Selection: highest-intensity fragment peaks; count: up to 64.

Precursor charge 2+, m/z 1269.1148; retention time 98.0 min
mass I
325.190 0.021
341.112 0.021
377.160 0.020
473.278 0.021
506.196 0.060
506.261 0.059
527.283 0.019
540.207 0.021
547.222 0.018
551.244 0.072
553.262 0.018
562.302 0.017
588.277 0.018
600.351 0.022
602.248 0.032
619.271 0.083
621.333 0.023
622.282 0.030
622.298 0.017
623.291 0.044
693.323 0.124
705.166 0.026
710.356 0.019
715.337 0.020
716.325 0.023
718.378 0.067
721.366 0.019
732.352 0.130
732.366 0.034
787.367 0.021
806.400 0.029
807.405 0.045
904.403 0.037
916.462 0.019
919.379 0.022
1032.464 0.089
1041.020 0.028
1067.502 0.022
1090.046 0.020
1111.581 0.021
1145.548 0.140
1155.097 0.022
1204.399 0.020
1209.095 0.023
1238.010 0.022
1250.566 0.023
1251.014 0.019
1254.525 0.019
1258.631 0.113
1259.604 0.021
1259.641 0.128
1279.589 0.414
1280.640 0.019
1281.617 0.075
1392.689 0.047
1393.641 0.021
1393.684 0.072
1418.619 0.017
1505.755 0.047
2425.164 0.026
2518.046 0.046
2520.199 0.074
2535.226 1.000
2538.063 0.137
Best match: DDQFLLDGQLLPDNFIAAC[+71.0371]TEK
Match confidence: confident, 99%
Other possibilities: none found
Modifications: propionamide on C19
Molecular formula: C112H173N27O38S
Protein: S-formylglutathione hydrolase (ESD, P10768)
Residues: 225-246
Organism: Homo sapiens
Interpreted peaks: {"1279.59": "y11", "1145.55": "b10", "732.35": "b6", "1259.64": "b11 iso1", "693.32": "y6", "1258.63": "b11", "1032.46": "b9", "619.27": "b5", "551.24": "y4", "1393.68": "y12 iso1", "506.20": "b4", "1392.69": "y12", "1505.76": "y13", "904.40": "b8", "602.25": "b5-NH3", "622.28": "y5", "806.40": "y7", "1067.50": "y9", "341.11": "b3-H2O", "1090.05": "y19^2", "715.34": "b6-NH3"}

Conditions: Sample organism: Homo sapiens. Conditions of this sample: material: cerebral cortex; clinical group: chronic traumatic encephalopathy; extract: sarkosyl-insoluble fraction. The proteins had been digested by trypsin. Instrument | timsTOF Pro.